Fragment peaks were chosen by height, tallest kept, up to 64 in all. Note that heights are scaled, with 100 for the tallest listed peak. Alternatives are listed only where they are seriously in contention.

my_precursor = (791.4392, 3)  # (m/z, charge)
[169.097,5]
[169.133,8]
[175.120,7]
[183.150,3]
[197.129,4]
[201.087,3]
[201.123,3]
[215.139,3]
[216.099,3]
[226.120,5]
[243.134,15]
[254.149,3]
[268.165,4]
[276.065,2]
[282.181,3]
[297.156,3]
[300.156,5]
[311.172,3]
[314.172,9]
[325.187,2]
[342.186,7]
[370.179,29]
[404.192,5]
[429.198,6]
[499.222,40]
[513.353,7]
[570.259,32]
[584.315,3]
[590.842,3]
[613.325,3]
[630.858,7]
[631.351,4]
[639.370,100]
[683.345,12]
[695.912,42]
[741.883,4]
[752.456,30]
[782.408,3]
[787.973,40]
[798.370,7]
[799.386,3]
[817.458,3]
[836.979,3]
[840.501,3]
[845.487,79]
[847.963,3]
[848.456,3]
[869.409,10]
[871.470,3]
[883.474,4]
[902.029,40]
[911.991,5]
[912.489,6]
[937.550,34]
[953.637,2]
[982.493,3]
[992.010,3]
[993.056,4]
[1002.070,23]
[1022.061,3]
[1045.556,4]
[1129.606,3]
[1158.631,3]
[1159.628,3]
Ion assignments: 175.120 (y(1) +R), 513.353 (y(4) +KPL), 840.501 (y(7) +PTE), 590.842 (y(10)++ +PSR), 639.370 (y(11)++ +P), 695.912 (y(12)++ +L), 752.456 (y(13)++ +I), 787.973 (y(14)++ +A), 845.487 (y(15)++ +D), 902.029 (y(16)++ +L), 937.550 (y(17)++ +A), 1002.070 (y(18)++ +E), 370.179 (b(3) +C(pyrocam)LI), 499.222 (b(4) +E), 570.259 (b(5) +A), 683.345 (b(6) +L), 798.370 (b(7) +D), 869.409 (b(8) +A), 982.493 (b(9) +I), 630.858 (y(11)-NH3++), 836.979 (y(15)-NH3++), 993.056 (y(18)-H2O++), 342.186 (a(3)), 201.087 (internal-EA), 215.139 (internal-IE-CO), 243.134 (internal-IE), 300.156 (internal-ALD), 314.172 (internal-IEA), 429.198 (internal-EALD)
Possible peptides: {"C(pyrocam)LIEALDAILPPSRPTEKPLR": "70%"}
Measured neutral mass: 2371.296 Da

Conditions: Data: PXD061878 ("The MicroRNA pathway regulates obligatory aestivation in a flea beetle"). The sample analysed here came from Psylliodes chrysocephalus. Sample conditions: material: whole body, adult females (pool of 4). Proteins were proteolysed with trypsin. Instrument and fragmentation method: Q Exactive, HCD.